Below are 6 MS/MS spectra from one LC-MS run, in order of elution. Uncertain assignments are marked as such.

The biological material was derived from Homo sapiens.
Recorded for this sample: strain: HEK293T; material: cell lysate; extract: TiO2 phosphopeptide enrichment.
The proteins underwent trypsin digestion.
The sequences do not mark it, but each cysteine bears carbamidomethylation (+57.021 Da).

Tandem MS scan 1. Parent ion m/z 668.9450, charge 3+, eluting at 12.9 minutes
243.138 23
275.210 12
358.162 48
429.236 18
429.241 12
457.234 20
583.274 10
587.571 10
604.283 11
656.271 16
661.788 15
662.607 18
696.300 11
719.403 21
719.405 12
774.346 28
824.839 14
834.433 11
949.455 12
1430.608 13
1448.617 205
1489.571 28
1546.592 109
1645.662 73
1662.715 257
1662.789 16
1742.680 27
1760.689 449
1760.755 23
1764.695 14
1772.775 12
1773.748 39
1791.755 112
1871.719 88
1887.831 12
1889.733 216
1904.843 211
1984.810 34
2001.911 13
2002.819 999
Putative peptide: unassigned

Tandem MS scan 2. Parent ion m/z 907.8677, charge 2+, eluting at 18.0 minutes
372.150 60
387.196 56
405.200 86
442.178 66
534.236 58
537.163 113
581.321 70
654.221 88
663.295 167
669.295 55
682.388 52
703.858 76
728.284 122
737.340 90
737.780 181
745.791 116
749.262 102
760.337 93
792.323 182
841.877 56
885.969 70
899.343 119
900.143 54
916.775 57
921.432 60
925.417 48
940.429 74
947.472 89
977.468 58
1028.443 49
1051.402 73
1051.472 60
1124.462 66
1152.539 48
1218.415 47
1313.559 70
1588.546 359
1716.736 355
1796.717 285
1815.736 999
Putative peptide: no reliable match

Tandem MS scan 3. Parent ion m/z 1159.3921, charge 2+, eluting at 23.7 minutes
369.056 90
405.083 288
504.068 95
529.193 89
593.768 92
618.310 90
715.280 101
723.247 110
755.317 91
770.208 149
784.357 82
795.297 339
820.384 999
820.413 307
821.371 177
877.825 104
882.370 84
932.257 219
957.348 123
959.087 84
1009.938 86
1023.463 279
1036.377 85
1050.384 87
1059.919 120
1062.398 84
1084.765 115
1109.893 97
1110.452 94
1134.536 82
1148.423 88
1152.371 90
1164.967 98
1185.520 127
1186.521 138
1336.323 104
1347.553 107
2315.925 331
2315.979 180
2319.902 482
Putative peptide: no peptide assigned

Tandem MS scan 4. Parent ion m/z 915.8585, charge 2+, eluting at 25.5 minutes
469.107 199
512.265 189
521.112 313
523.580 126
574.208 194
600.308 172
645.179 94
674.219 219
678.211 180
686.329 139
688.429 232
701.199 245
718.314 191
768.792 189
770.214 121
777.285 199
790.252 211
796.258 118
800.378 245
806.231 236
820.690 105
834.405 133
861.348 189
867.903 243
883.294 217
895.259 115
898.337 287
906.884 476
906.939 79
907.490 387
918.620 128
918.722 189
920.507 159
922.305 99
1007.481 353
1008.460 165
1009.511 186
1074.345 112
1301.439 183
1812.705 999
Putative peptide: no reliable match

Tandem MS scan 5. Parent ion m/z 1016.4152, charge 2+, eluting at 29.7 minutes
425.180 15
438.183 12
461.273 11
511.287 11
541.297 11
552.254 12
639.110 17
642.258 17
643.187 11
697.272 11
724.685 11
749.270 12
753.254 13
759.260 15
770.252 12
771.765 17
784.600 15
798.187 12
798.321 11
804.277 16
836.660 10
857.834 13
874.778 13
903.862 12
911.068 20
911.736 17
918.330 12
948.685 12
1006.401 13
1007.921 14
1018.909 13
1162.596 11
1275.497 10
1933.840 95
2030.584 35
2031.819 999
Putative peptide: unknown

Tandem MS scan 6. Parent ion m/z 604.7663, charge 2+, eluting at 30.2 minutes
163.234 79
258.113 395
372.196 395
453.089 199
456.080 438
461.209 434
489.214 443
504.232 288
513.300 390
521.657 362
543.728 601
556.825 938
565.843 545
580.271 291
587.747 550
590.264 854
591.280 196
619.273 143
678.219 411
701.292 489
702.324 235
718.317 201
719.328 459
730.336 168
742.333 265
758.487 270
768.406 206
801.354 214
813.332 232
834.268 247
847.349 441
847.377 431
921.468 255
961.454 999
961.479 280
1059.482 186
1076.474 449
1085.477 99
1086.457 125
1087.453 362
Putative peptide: MESNKDEAER
Assignment confidence: unlikely
Other possibilities: none
Marked peaks: b5 at 590.264, y4 at 504.232, y9-H2O at 1059.482, y6-NH3 at 730.336, y5 at 619.273